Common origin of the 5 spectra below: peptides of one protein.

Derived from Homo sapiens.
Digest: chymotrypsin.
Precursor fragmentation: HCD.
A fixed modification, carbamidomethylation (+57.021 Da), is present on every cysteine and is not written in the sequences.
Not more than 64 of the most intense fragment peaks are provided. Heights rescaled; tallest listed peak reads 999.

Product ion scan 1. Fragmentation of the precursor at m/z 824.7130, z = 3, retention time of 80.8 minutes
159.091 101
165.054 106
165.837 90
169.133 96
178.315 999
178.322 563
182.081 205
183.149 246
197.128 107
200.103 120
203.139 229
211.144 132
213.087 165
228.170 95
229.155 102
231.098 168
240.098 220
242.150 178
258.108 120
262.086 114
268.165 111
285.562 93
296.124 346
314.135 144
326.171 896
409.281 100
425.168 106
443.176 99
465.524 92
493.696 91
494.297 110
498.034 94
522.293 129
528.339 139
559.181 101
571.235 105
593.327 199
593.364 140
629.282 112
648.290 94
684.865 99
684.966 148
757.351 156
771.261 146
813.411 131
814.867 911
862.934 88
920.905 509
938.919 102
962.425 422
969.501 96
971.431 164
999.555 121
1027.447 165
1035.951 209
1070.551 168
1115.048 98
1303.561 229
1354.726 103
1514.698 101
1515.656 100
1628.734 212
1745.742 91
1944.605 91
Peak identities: 203.139 [y2 +AL] | 211.144 [b2 +PL] | 326.171 [b3 +D] | 522.293 [b5 +PV] | 593.327 [b6 +A] | 813.411 [b8 +GY] | 1070.551 [b10 +KE] | 757.351 [b14(2+)] | 1628.734 [b15 +D] | 814.867 [b15(2+)] | 920.905 [b17(2+) +PD] | 971.431 [b18(2+) +T] | 1035.951 [b19(2+) +E] | 962.425 [b18-18(2+)] | 1027.447 [b19-17(2+)] | 183.149 [a2] | 494.297 [a5] | 169.133 [internal PV-28] | 197.128 [internal PV] | 200.103 [internal QA] | 213.087 [internal DP] | 231.098 [internal TE] | 240.098 [internal EQ-18] | 258.108 [internal EQ] | 268.165 [internal PVA] | 296.124 [internal PDT-18] | 314.135 [internal PDT] | 443.176 [internal PDTE] | 559.181 [internal PACDD] | 571.235 [internal PDTEQ]
Plausible peptides:
1. PLDPVAGYKEPACDDPDTEQAAL | confident, 99%

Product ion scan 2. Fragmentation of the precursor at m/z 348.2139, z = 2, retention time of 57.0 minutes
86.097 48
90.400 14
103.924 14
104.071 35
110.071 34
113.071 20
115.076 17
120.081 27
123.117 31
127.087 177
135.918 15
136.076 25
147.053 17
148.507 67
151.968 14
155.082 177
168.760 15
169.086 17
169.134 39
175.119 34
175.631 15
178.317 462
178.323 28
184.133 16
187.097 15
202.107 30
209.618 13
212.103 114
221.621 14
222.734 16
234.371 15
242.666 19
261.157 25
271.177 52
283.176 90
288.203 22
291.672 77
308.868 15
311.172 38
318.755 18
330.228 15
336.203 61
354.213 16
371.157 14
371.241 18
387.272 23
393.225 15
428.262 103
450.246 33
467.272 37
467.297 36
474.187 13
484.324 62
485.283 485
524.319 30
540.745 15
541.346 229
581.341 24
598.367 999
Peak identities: 288.203 [y2 +RL] | 387.272 [y3 +V] | 484.324 [y4 +P] | 242.666 [y4(2+)] | 541.346 [y5 +G] | 271.177 [y5(2+)] | 598.367 [y6 +G] | 155.082 [b2 +PG] | 212.103 [b3 +G] | 467.297 [y4-17] | 524.319 [y5-17] | 581.341 [y6-17] | 127.087 [a2] | 311.172 [internal GGPV] | 86.097 [imm. L/I]
Plausible peptides:
1. PGGPVRL | confident, 99%

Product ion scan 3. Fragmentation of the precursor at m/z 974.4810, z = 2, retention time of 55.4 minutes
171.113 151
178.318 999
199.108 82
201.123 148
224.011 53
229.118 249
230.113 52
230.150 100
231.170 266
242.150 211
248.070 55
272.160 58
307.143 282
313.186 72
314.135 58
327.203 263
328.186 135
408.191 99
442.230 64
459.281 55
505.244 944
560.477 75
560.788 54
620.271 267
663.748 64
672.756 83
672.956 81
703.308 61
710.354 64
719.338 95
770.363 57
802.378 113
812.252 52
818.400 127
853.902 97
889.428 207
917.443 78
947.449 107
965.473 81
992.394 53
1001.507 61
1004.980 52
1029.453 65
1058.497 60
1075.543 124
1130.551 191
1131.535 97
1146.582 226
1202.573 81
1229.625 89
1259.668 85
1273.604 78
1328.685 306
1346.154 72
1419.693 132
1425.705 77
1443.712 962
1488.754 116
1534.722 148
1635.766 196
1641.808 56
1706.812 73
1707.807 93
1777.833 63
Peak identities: 307.143 [y2 +KC] | 408.191 [y3 +T] | 505.244 [y4 +P] | 620.271 [y5 +D] | 719.338 [y6 +V] | 818.400 [y7 +V] | 947.449 [y8 +E] | 1075.543 [y9 +K] | 1146.582 [y10 +A] | 1259.668 [y11 +I] | 1419.693 [y12 +C] | 710.354 [y12(2+)] | 1534.722 [y13 +D] | 1635.766 [y14 +T] | 1706.812 [y15 +A] | 853.902 [y15(2+)] | 1777.833 [y16 +A] | 889.428 [y16(2+)] | 171.113 [b2 +AV] | 242.150 [b3 +A] | 313.186 [b4 +A] | 802.378 [b8] | 1001.507 [b10 +AK] | 1130.551 [b11 +E] | 1229.625 [b12 +V] | 1328.685 [b13 +V] | 1443.712 [b14 +D] | 1641.808 [b16 +PT] | 1425.705 [b14-18] | 965.473 [precursor-18(2+)] | 199.108 [internal PT] | 201.123 [internal EV-28] | 229.118 [internal EV] | 230.150 [internal TK] | 314.135 [internal DPT] | 327.203 [internal PTK] | 328.186 [internal EVV] | 442.230 [internal DPTK] | 1707.807 [y15 M+1]
Plausible peptides:
1. AVAATDCIAKEVVDPTKC | confident, 99%

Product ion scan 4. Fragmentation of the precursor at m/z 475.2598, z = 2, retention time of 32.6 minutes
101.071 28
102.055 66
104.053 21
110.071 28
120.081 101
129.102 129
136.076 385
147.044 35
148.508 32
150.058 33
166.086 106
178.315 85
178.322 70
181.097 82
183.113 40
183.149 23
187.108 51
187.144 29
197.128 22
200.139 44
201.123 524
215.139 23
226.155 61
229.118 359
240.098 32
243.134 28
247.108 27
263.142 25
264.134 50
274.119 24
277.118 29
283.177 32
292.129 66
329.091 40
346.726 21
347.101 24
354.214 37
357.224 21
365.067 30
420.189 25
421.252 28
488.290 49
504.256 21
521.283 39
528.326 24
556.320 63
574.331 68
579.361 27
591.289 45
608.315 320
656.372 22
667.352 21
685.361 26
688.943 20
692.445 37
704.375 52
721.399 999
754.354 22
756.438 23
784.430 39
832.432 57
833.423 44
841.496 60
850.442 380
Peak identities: 166.086 [y1 +F] | 521.283 [y4 +RAQ] | 608.315 [y5 +S] | 721.399 [y6 +I] | 850.442 [y7 +E] | 229.118 [b2 +VE] | 656.372 [b6] | 784.430 [b7 +Q] | 277.118 [y2-17] | 504.256 [y4-17] | 591.289 [y5-17] | 704.375 [y6-17] | 832.432 [y7-18] | 833.423 [y7-17] | 201.123 [a2] | 756.438 [a7] | 215.139 [internal EI-28] | 243.134 [internal EI] | 357.224 [internal ISR] | 101.071 [imm. Q] | 102.055 [imm. E] | 120.081 [imm. F]
Plausible peptides:
1. VEISRAQF | confident, 99%

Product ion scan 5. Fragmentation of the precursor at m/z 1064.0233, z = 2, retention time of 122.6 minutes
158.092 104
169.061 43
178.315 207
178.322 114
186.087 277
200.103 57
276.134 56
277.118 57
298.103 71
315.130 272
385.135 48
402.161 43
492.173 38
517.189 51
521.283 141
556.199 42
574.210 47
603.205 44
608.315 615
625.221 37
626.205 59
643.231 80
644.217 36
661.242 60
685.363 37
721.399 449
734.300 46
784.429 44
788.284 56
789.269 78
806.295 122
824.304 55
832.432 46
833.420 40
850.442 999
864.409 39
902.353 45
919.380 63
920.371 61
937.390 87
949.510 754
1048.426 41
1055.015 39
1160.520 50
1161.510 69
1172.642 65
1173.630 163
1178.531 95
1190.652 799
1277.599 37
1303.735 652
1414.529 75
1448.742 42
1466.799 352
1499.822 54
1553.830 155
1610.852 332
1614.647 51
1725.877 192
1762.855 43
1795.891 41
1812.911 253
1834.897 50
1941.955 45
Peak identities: 521.283 [y4] | 608.315 [y5 +S] | 721.399 [y6 +I] | 850.442 [y7 +E] | 949.510 [y8 +V] | 1190.652 [y10 +QL] | 1303.735 [y11 +L] | 1466.799 [y12 +Y] | 1553.830 [y13 +S] | 1610.852 [y14 +G] | 1725.877 [y15 +N(deam)] | 1812.911 [y16 +S] | 1941.955 [y17 +E] | 186.087 [b2 +NA] | 315.130 [b3 +E] | 402.161 [b4 +S] | 517.189 [b5 +N(deam)] | 574.210 [b6 +G] | 661.242 [b7 +S] | 824.304 [b8 +Y] | 937.390 [b9 +L] | 1178.531 [b11 +QL] | 1277.599 [b12 +V] | 1762.855 [b16] | 276.134 [y2-18] | 277.118 [y2-17] | 832.432 [y7-18] | 833.420 [y7-17] | 1172.642 [y10-18] | 1173.630 [y10-17] | 1795.891 [y16-17] | 169.061 [b2-17] | 298.103 [b3-17] | 385.135 [b4-17] | 556.199 [b6-18] | 643.231 [b7-18] | 644.217 [b7-17] | 806.295 [b8-18] | 919.380 [b9-18] | 1048.426 [b10-17] | 1160.520 [b11-18] | 1161.510 [b11-17] | 158.092 [a2] | 1055.015 [precursor-18(2+)] | 200.103 [internal AQ]
Plausible peptides:
1. NAESN(deam)GSYLQLVEISRAQF | confident, 99%

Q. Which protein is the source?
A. Alpha-2-HS-glycoprotein (AHSG, P12763, Bos taurus).

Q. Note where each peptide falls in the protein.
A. PLDPVAGYKEPACDDPDTEQAAL (20-42), NAESNGSYLQLVEISRAQF (172-190), VEISRAQF (183-190), AVAATDCIAKEVVDPTKC (202-219), PGGPVRL (343-349).

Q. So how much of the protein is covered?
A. Coverage 19% (67/359 residues).